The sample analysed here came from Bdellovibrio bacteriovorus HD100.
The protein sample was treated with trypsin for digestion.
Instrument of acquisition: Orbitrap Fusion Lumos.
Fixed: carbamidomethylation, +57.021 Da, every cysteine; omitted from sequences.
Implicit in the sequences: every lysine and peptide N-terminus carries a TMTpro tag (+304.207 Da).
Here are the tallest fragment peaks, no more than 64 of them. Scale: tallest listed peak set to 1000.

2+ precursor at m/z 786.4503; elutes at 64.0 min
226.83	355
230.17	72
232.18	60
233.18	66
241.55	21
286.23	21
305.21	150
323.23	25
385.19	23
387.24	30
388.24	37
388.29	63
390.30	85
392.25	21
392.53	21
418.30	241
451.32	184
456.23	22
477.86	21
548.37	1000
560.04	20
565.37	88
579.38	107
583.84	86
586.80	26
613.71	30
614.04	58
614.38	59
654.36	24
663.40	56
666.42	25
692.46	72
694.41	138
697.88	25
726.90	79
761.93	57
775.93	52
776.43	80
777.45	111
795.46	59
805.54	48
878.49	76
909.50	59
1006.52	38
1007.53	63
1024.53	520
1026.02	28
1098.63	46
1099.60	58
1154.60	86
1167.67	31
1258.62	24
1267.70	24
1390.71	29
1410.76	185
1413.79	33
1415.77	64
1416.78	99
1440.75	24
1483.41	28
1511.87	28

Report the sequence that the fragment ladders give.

With a charge of 2+, the precursor at m/z 786.4503 amounts to 1570.886 Da as a neutral molecule.

y fragments, read from the C-terminus, starting with one water and one proton (19.018):
y1 451.32: +432.30 = K(+304.21)
y2 548.37: +97.05 = P
y3 663.40: +115.03 = D
y4 777.45: +114.05 = N
y5 878.49: +101.04 = T
y6 1007.53: +129.04 = E
y7 1154.60: +147.07 = F
How far from the last y ion to MH+? 417.29 = L/I with the terminal +304.21

b series, N-terminal residue first, counted from a proton (1.007):
b1 418.30: +417.29 = L/I with the terminal +304.21
b2 565.37: +147.07 = F
b3 694.41: +129.04 = E
b4 795.46: +101.05 = T
b5 909.50: +114.04 = N
b6 1024.53: +115.03 = D
Step from the final b ion to the whole peptide (MH+ - H2O): 529.35 = a gap that may be K(+304.21) + P (this step gives no order)

The match is the peptide LFETNDPK. Its calculated mass is 1570.885 Da. Note that the steps do not separate L from I.

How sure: high
Fragment assignments: y2 548.37, b6 1024.53, b1 418.30, y1 451.32, whole tag 305.21, b3 694.41, y4 777.45, b2 565.37, y7 1154.60, a1 390.30, y5 878.49, y6 1007.53, b5 909.50, b4 795.46, y3 663.40, b6-H2O 1006.52, a3 666.42